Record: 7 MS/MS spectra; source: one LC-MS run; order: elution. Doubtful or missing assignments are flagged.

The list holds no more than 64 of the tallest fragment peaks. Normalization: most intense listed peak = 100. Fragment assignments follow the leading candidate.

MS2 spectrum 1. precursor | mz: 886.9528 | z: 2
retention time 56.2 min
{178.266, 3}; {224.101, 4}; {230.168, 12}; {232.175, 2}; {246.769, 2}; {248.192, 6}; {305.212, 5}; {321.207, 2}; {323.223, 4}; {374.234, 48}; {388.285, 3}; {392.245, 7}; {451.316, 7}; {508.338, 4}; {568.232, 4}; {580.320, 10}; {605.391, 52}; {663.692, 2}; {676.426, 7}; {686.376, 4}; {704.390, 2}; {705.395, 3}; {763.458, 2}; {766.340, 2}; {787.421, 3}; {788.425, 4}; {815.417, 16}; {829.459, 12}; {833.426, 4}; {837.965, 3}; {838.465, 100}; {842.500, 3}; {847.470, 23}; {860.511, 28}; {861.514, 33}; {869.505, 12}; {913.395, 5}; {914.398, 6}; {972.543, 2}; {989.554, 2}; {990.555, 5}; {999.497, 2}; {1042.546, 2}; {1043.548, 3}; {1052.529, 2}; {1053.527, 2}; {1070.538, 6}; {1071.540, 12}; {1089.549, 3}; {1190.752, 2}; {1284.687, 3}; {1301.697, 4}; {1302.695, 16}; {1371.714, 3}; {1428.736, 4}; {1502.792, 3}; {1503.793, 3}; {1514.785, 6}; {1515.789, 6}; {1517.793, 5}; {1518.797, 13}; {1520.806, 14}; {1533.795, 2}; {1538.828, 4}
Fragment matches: 451.316 is y_1+ +K(tmtpro), 508.338 is y_2+ +G, 605.391 is y_3+ +P, 676.426 is y_4+ +A, 763.458 is y_5+ +S, 860.511 is y_6+ +P, 989.554 is y_7+ +E, 1301.697 is y_10+ +PSQ, 913.395 is b_5+, 842.500 is y_6-H2O+, 686.376 is b_4-H3PO4+, 766.340 is b_4-H2O+, 815.417 is b_5-H3PO4+, 999.497 is b_7-H3PO4+, 1070.538 is b_8-H3PO4+, 837.965 is p-H3PO4++, 305.212 is tag ion, 914.398 is b_5+ 13C
First choice: (tmtpro)-S(ph)PSQEPSAPGK(tmtpro) (0.98)
Theoretical neutral mass: 1771.9003 Da
Backbone bonds with an ion: 8 of 10
Measured neutral mass: 1771.891 Da

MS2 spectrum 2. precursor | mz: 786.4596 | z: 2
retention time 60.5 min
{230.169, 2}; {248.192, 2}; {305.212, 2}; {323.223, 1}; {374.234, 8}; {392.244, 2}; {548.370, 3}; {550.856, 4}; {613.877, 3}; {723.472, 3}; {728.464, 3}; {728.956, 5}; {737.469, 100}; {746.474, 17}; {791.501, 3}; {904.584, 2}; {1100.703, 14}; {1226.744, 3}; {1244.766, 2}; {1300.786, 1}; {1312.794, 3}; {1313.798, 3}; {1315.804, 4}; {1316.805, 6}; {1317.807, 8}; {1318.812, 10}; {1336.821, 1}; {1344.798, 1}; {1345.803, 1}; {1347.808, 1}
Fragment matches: 548.370 is y_2+ +PK(tmtpro), 791.501 is y_4+ +SR, 904.584 is y_5+ +I, 1100.703 is y_7+ +PV, 550.856 is y_7++, 737.469 is p-H3PO4++, 305.212 is tag ion
First choice: (tmtpro)-S(ph)PVISRPK(tmtpro) (0.70)
Measured neutral mass: 1570.905 Da

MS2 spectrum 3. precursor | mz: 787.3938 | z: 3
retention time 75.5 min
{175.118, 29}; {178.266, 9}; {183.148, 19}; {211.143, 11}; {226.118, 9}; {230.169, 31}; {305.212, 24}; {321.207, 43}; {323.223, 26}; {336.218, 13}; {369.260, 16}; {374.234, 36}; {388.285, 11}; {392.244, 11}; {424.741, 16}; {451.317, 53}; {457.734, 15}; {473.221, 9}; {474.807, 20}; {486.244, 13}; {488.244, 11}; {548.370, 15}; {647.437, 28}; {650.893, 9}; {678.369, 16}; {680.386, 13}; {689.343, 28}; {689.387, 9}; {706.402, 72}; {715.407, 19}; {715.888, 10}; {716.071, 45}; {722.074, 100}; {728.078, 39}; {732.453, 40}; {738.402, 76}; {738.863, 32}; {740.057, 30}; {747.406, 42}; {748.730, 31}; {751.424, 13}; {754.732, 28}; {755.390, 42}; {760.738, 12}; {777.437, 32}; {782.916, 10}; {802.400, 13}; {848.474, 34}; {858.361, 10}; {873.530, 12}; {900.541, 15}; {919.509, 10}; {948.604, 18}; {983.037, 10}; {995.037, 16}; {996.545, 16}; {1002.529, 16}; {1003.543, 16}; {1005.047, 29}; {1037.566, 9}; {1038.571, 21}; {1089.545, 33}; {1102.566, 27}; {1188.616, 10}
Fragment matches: 175.118 is y_1+ +R, 488.244 is y_4+ +SPE, 802.400 is y_7+ +SQV, 1089.545 is y_10+ +SSI, 1188.616 is y_11+ +V, 369.260 is b_1++ +(tmtpro)-K(tmtpro), 754.732 is p-H3PO4+++, 305.212 is tag ion
First choice: (tmtpro)-K(tmtpro)TS(ph)S(ph)VSSISQVSPER (0.55); alternatively (tmtpro)-K(tmtpro)T(ph)SS(ph)VSSISQVSPER (0.15); alternatively (tmtpro)-K(tmtpro)T(ph)S(ph)SVSSISQVSPER (0.10)
Measured neutral mass: 2359.160 Da

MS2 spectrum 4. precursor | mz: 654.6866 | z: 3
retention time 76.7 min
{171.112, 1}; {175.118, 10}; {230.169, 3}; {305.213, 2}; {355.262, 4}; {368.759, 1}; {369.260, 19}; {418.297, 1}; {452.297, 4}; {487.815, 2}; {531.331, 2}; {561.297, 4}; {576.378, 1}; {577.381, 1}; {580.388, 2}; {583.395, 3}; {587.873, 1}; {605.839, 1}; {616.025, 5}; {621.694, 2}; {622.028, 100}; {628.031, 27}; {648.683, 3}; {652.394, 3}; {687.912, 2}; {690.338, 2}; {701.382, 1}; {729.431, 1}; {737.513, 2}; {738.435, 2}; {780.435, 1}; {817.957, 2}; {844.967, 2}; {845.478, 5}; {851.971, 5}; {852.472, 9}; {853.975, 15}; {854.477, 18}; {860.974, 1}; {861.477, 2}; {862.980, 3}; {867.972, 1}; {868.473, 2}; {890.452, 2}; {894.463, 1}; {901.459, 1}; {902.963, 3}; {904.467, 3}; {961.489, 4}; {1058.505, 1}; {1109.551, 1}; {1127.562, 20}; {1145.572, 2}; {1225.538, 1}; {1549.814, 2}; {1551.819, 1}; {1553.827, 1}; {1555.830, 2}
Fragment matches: 175.118 is y_1+ +R, 561.297 is y_5+, 690.338 is y_6+ +E, 890.452 is y_8+ +SL, 961.489 is y_9+ +A, 1225.538 is y_11+ +PS(ph), 737.513 is b_1+ +(tmtpro)-K(tmtpro), 369.260 is b_1++, 701.382 is b_7++, 894.463 is b_11++, 1127.562 is y_11-H3PO4+, 452.297 is b_3-H3PO4++, 487.815 is b_4-H3PO4++, 531.331 is b_5-H3PO4++, 587.873 is b_6-H3PO4++, 652.394 is b_7-H3PO4++, 687.912 is b_8-H3PO4++, 1555.830 is b_9-H2O+, 738.435 is b_9-H3PO4++, 845.478 is b_11-H3PO4++, 622.028 is p-H3PO4+++, 648.683 is p-H2O+++, 305.213 is tag ion
First choice: (tmtpro)-K(tmtpro)PS(ph)ASLEATVDR (0.99)
Theoretical neutral mass: 1961.0480 Da
Backbone bonds with an ion: 6 of 11
Measured neutral mass: 1961.038 Da

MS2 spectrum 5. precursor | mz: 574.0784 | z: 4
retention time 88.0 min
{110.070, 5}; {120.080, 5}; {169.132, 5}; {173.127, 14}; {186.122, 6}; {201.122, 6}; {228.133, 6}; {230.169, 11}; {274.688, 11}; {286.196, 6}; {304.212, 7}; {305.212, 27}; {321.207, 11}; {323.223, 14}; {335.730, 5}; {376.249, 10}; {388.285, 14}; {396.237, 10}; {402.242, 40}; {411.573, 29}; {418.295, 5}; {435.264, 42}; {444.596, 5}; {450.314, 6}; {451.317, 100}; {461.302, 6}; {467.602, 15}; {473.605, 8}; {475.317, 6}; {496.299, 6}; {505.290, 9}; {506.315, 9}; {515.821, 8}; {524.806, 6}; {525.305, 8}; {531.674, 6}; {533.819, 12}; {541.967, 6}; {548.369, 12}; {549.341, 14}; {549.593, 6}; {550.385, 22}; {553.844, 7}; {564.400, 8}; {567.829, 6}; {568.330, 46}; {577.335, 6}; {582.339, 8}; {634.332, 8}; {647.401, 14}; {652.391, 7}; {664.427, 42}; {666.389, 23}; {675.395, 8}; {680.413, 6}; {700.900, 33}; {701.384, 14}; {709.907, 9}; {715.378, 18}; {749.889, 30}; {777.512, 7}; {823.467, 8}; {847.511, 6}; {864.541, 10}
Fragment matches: 451.317 is y_1+ +K(tmtpro), 550.385 is y_2+ +V, 664.427 is y_3+ +N, 777.512 is y_4+ +I, 864.541 is y_5+ +S, 376.249 is b_1+ +(tmtpro)-A, 505.290 is b_2+ +E, 634.332 is b_3+ +E, 533.819 is b_4++ +K(tmtpro), 715.378 is b_7++ +S(ph)PV, 647.401 is y_3-NH3+, 847.511 is y_5-NH3+, 525.305 is b_4-NH3++, 568.330 is b_5-H3PO4++, 666.389 is b_7-H3PO4++, 709.907 is b_8-H3PO4++, 749.889 is b_8-H2O++, 823.467 is b_10-H3PO4++, 173.127 is int SI-CO, 201.122 is int SI, 228.133 is int IN, 305.212 is tag ion
First choice: (tmtpro)-AEEK(tmtpro)S(ph)PVSINVK(tmtpro) (0.98)
Theoretical neutral mass: 2292.2912 Da
Backbone bonds with an ion: 9 of 11
Measured neutral mass: 2292.284 Da

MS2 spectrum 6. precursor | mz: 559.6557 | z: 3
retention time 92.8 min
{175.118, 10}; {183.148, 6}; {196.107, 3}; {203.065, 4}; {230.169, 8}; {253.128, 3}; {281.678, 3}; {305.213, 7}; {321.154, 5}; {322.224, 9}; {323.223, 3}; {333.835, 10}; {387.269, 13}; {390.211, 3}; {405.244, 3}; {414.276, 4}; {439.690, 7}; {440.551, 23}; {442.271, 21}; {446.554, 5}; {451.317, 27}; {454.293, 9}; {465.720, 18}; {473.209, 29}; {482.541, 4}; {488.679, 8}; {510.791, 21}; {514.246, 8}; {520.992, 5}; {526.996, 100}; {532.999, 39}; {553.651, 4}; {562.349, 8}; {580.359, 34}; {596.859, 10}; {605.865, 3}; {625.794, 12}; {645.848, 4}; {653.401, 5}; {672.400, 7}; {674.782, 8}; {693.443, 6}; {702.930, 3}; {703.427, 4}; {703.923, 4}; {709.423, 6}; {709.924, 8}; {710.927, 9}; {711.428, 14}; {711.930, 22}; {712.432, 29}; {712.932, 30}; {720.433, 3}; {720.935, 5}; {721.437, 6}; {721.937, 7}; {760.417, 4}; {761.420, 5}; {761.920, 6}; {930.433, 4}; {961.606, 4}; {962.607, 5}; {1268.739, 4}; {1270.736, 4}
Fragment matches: 175.118 is y_1+ +R, 387.269 is y_3+ +LV, 672.400 is y_6+ +LGD, 645.848 is b_6++, 454.293 is b_3-H3PO4++, 596.859 is b_6-H3PO4++, 653.401 is b_7-H3PO4++, 702.930 is b_8-H3PO4++, 526.996 is p-H3PO4+++, 553.651 is p-H2O+++, 305.213 is tag ion, 703.427 is b_8-H3PO4++ 13C, 703.923 is b_8-H3PO4++ 13C2
First choice: (tmtpro)-SK(tmtpro)T(ph)LGDLVR (0.25); alternatively (tmtpro)-S(ph)K(tmtpro)TLGDLVR (0.25)
Measured neutral mass: 1675.945 Da

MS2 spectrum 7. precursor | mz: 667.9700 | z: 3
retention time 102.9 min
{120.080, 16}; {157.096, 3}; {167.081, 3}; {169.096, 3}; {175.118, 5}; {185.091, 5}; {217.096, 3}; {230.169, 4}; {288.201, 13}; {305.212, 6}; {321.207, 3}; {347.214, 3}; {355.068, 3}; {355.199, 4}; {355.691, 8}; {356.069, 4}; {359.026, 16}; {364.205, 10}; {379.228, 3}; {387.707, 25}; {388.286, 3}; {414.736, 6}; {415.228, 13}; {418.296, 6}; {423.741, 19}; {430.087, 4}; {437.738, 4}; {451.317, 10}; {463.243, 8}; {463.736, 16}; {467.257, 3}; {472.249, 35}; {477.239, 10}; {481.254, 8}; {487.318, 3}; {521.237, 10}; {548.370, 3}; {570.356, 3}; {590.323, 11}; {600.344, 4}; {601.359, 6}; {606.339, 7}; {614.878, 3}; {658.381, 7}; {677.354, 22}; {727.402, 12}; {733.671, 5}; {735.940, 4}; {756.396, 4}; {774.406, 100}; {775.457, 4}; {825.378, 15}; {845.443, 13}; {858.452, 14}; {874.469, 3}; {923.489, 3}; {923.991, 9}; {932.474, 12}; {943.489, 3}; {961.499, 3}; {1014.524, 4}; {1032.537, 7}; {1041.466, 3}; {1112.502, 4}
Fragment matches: 175.118 is y_1+ +R, 477.239 is y_4+ +TNS, 590.323 is y_5+ +L, 677.354 is y_6+ +S, 774.406 is y_7+ +P, 387.707 is y_7++, 845.443 is y_8+ +A, 932.474 is y_9+ +S, 418.296 is b_1+ +(tmtpro)-L, 756.396 is y_7-H2O+, 487.318 is b_2-H3PO4+, 601.359 is b_3-H3PO4+, 658.381 is b_4-H3PO4+, 825.378 is b_5-H3PO4+, 157.096 is int PS-CO, 167.081 is int PS-H2O, 169.096 is int AP, 185.091 is int PS, 120.080 is F immonium, 305.212 is tag ion
First choice: (tmtpro)-LS(ph)NGS(ph)FSAPSLTNSR (0.95)
Theoretical neutral mass: 2000.8930 Da
Backbone bonds with an ion: 8 of 14
Measured neutral mass: 2000.888 Da

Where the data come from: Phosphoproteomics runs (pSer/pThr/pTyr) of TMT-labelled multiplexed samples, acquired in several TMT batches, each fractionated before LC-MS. The sample: fraction: 6. Digestion enzyme: trypsin. Dissociation method: HCD.